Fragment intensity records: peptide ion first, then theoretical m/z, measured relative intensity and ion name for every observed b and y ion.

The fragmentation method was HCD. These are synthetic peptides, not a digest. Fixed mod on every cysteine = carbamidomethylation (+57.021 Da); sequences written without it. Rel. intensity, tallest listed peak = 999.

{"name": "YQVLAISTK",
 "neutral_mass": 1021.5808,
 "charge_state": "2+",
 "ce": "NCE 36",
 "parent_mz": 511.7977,
 "mz": [147.1128,248.1605,292.1292,335.1925,391.1976,430.2660,448.2766,504.2816,519.3137,632.3978,731.4662,859.5247],
 "intensity": [146,230,999,756,122,32,359,6,478,631,869,89],
 "annotation": ["y1","y2","b2","y3","b3","y8^2","y4","b4","y5","y6","y7","y8"]}

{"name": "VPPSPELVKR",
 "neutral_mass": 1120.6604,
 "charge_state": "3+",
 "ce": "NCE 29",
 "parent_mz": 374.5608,
 "mz": [175.1190,197.1284,201.6448,258.1868,303.2139,322.7081,371.2345,402.2823,414.7505,463.2769,511.8033,515.3664,644.4090,741.4617,828.4938,925.5466],
 "intensity": [181,152,12,56,107,24,999,168,304,479,227,231,173,807,267,83],
 "annotation": ["y1","b2","y3^2","y4^2","y2","y5^2","y6^2","y3","y7^2","y8^2","y9^2","y4","y5","y6","y7","y8"]}

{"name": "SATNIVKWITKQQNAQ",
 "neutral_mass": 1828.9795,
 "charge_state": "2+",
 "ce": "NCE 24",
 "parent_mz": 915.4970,
 "mz": [147.0764,332.1565,374.1670,460.2150,487.2511,586.3195,588.2736,672.3751,714.4145,716.3686,749.9225,785.9387,806.9439,817.4163,836.4625,842.4625,900.4938,930.5003,1013.5778,1114.6255,1116.5796,1242.7205,1244.6746,1343.7430,1370.7791,1498.8376],
 "intensity": [206,67,201,170,548,421,313,54,139,301,290,123,437,521,170,999,444,342,640,326,475,368,415,264,153,73],
 "annotation": ["y1","y3","b4","y4","b5","b6","y5","y11^2","b7","y6","b13^2","y13^2","b14^2","y7","y14^2","b15^2","b8","y8","b9","b10","y9","b11","y10","y11","b12","b13"]}

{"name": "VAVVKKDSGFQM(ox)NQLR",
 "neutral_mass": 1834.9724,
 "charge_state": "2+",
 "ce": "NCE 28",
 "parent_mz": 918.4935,
 "mz": [171.1128,175.1190,270.1812,288.2030,369.2496,416.2616,497.3446,530.3045,625.4396,670.3248,677.3399,734.3723,740.4665,774.8956,783.9065,805.3985,827.4985,833.4407,868.9592,884.5200,952.4669,1009.4884,1031.5884,1096.5204,1159.6470,1211.5474,1339.6423,1467.7373,1566.8057,1661.8679],
 "intensity": [212,150,999,60,388,45,67,78,272,130,64,572,338,35,496,117,139,270,142,64,80,182,71,392,48,679,606,228,51,24],
 "annotation": ["b2","y1","b3","y2","b4","y3","b5","y4","b6","y11^2","y5","y12^2","b7","b14^2","y13^2","y6","b8","y14^2","y15^2","b9","y7","y8","b10","y9","b11","y10","y11","y12","y13","b15"]}

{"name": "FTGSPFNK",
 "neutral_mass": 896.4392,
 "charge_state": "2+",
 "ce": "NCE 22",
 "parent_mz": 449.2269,
 "mz": [147.1128,249.1234,253.1421,261.1557,296.6581,306.1448,325.1689,375.6927,393.1768,408.2242,490.2296,505.2769,592.3090,637.2980,649.3304,750.3781],
 "intensity": [19,424,9,27,2,7,1,38,40,10,3,183,48,6,999,279],
 "annotation": ["y1","b2","y4^2","y2","y5^2","b3","y6^2","y7^2","b4","y3","b5","y4","y5","b6","y6","y7"]}

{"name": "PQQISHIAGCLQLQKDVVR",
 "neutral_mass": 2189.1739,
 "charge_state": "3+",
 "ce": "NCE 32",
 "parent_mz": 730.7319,
 "mz": [175.1190,226.1186,346.1797,354.1772,373.2558,402.7218,438.2403,466.7511,467.2613,488.2827,546.7664,549.8351,554.2933,603.3084,616.3777,667.3377,691.3522,693.8798,744.4363,750.4218,804.4363,818.9512,857.5203,862.4672,959.0042,983.0386,985.5789,1258.6936,1386.7522],
 "intensity": [630,999,250,677,213,92,123,94,269,250,380,109,92,184,335,358,392,394,546,355,217,395,546,819,130,657,245,145,274],
 "annotation": ["y1","b2","b6^2","b3","y3","b7^2","b8^2","b9^2","b4","y4","b10^2","y9^2","b5","b11^2","y5","b12^2","b6","y12^2","y6","y13^2","b7","y14^2","y7","y15^2","b17^2","y17^2","y8","y10","y12"]}

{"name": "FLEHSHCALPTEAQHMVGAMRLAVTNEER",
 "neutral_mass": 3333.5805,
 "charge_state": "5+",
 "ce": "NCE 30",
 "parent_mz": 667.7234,
 "mz": [175.1190,261.1598,304.1616,328.1448,376.1797,390.2024,456.1951,491.7136,548.2557,571.9556,586.9387,614.2933,638.3209,645.3351,673.8459,681.3350,711.8271,715.0176,723.3801,747.3632,747.3685,785.0632,788.9003,808.7422,857.4298,863.4155,921.4591,956.9777,982.4200,1021.4990,1072.0228,1095.5040,1120.5492],
 "intensity": [132,127,121,48,38,31,273,621,230,95,42,33,104,51,174,116,44,91,339,999,999,62,244,32,177,45,65,41,67,43,37,90,62],
 "annotation": ["y1","b2","y2","b8^3","b6^2","b3","b7^2","b8^2","b9^2","y15^3","b15^3","b5","y17^3","y11^2","y12^2","y18^3","b12^2","y19^3","y13^2","y6","y20^3","y21^3","y14^2","y22^3","y15^2","b23^3","y16^2","y17^2","b8","y18^2","y19^2","b9","y20^2"]}

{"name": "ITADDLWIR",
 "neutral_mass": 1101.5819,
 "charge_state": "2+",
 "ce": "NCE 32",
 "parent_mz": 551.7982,
 "mz": [175.1190,215.1390,288.2030,401.2031,444.7323,474.2823,495.2562,516.2300,587.3664,629.3141,702.3933,815.3934,817.4203,888.4574,989.5051],
 "intensity": [89,205,52,7,2,115,11,16,235,1,225,5,305,999,624],
 "annotation": ["y1","b2","y2","b4","y7^2","y3","y8^2","b5","y4","b6","y5","b7","y6","y7","y8"]}

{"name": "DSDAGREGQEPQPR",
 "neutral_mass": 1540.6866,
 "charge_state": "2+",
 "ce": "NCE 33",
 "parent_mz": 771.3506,
 "mz": [175.1190,203.0663,272.1717,318.0932,389.1303,446.1518,497.2831,548.7783,577.2891,602.2529,612.8076,626.3256,670.3211,713.8371,731.2955,788.3170,811.4057,916.3755,940.4483,1045.4181,1270.5294,1367.5822],
 "intensity": [35,14,65,45,11,7,409,9,21,31,999,35,37,796,27,14,104,42,83,239,113,16],
 "annotation": ["y1","b2","y2","b3","b4","b5","y4","y9^2","y10^2","b6","y11^2","y5","y12^2","y13^2","b7","b8","y7","b9","y8","b10","b12","b13"]}